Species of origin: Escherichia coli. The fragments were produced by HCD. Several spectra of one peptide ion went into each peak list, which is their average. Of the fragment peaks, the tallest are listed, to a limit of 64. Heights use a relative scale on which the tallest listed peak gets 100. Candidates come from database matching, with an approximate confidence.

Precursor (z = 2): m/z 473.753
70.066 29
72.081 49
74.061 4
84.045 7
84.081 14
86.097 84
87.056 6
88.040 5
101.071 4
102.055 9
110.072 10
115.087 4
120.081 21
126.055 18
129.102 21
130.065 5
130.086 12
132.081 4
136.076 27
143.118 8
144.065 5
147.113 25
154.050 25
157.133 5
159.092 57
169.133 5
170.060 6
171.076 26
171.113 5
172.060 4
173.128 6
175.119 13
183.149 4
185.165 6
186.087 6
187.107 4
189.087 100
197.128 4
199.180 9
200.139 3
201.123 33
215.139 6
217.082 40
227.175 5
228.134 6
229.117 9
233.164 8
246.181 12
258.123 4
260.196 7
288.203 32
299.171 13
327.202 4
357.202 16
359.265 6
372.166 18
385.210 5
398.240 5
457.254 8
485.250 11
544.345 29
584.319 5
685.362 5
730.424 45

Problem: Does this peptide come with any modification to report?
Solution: No, none.

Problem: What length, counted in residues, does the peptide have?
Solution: Residue count: 8.

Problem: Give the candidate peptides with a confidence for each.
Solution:
* SEWANLVK, 99%

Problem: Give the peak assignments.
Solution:
m/z 189.087: a2
m/z 86.097: immonium L/I
m/z 159.092: immonium W
m/z 72.081: immonium V
m/z 730.424: y6
m/z 217.082: b2
m/z 544.345: y5
m/z 147.113: y1
m/z 129.102: y1-18
m/z 372.166: internal-WAN
m/z 357.202: y6-17^2
m/z 84.081: immonium K-17
m/z 299.171: internal-ANL
m/z 130.086: y1-17
m/z 246.181: y2
m/z 485.250: internal-WANL
m/z 102.055: immonium E
m/z 84.045: immonium E-18
m/z 87.056: immonium N
m/z 186.087: internal-AN
m/z 359.265: y3
m/z 228.134: internal-NL
m/z 398.240: internal-ANLV
m/z 258.123: internal-WA
m/z 327.202: internal-NLV
m/z 200.139: internal-NL-28